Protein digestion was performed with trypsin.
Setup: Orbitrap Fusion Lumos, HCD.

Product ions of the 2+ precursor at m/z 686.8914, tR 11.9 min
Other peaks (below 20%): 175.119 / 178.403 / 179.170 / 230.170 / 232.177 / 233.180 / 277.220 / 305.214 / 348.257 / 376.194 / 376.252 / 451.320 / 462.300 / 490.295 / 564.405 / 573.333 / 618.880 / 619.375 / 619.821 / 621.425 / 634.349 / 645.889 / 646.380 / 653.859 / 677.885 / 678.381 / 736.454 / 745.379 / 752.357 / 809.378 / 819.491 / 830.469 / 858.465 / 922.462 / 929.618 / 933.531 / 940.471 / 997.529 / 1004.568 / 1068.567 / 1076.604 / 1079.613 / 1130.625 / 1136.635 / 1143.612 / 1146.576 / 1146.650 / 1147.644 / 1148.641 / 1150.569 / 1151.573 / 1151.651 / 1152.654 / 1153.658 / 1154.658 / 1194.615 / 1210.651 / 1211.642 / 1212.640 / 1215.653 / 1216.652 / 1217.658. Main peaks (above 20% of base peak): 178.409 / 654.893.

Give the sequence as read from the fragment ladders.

The uncharged mass of the precursor at m/z 686.8914 (2+) is 1371.768 Da.

y ions read from the C-terminal end; the starting point is water plus a proton (19.018):
y1 451.320: +432.302 = K(+304.21)
y2 564.405: +113.085 = L/I
y3 621.425: +57.020 = G
y4 736.454: +115.029 = D
y6 997.529: +261.075 = a gap consistent with C(+57.02) + T, or M(+15.99) + N
From: last y ion; to: whole peptide (MH+); difference: 375.25 = A with the terminal +304.21

b series read N-terminus first; origin at a proton (1.007):
b1 376.252: +375.245 = A with the terminal +304.21
b2 490.295: +114.043 = N
b4 752.357: +262.062 = a gap consistent with D + M(+15.99), or M + M
b5 809.378: +57.021 = G
b6 922.462: +113.084 = L/I
Spacing between the final b ion and MH+ minus water: 432.30 = K(+304.21)

Joining the ladders at b 490.295 and y 736.454: 147.03 = M(+15.99)

The peptide (+304.21)-ANM(+15.99)DGLK(+304.21) is the match, with a theoretical mass of 1371.768 Da. The ladders do not distinguish L from I.

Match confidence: 99%
Fragment annotation:
- y1, 451.320
- y2, 564.405
- y3, 621.425
- y4, 736.454
- y6, 997.529
- b1, 376.252
- b2, 490.295
- b4, 752.357
- b5, 809.378
- b6, 922.462
- y5-CH4SO, 819.491
- y6-CH4SO, 933.531
- b3-CH4SO, 573.333
- b5-CH4SO, 745.379
- b6-CH4SO, 858.465
- a1, 348.257
- a2, 462.300
- prec-CH4SO²⁺, 654.893
- prec-H2O²⁺, 677.885
- prec-NH3²⁺, 678.381
- whole tag, 305.214